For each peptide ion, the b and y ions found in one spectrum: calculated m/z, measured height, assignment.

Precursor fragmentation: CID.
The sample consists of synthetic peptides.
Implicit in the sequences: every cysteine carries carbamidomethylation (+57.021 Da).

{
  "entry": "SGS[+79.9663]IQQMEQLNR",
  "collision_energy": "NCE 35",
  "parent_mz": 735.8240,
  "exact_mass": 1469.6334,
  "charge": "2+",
  "peakList": [[289.162, 35, "y2"], [312.059, 4, "b3"], [395.697, 3, "y6++"], [402.246, 41, "y3"], [425.143, 2, "b4"], [459.727, 4, "y7++"], [523.756, 13, "y8++"], [530.305, 89, "y4"], [553.202, 17, "b5"], [580.298, 19, "y9++"], [659.347, 85, "y5"], [663.797, 8, "y10++"], [681.260, 14, "b6"], [692.308, 4, "y11++"], [790.388, 100, "y6"], [812.301, 11, "b7"], [918.446, 87, "y7"], [941.343, 10, "b8"], [1046.505, 89, "y8"], [1069.402, 10, "b9"], [1159.589, 10, "y9"], [1182.486, 10, "b10"], [1296.529, 11, "b11"]]
}

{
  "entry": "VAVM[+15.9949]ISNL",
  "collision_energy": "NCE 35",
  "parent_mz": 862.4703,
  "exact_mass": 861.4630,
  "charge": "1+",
  "peakList": [[270.181, 3, "b3"], [333.177, 2, "y3"], [417.217, 40, "b4"], [446.261, 7, "y4"], [530.301, 96, "b5"], [593.296, 40, "y5"], [617.333, 33, "b6"], [692.365, 34, "y6"], [731.376, 100, "b7"], [763.402, 11, "y7"]]
}

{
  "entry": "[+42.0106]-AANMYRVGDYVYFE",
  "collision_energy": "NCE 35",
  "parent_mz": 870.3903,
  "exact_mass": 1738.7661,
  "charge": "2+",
  "peakList": [[295.129, 13, "y2"], [430.175, 2, "b4"], [458.192, 35, "y3"], [557.261, 11, "y4"], [592.264, 4, "b10++"], [593.239, 2, "b5"], [641.798, 21, "b11++"], [655.806, 1, "y10++"], [720.324, 6, "y5"], [721.326, 3, "y11++"], [723.330, 41, "b12++"], [749.340, 11, "b6"], [778.348, 4, "y12++"], [796.864, 17, "b13++"], [813.867, 4, "y13++"], [835.351, 5, "y6"], [848.408, 22, "b7"], [892.372, 7, "y7"], [905.430, 7, "b8"], [991.441, 9, "y8"], [1020.457, 12, "b9"], [1147.542, 3, "y9"], [1183.520, 27, "b10"], [1282.589, 100, "b11"], [1310.605, 2, "y10"], [1445.652, 27, "b12"]]
}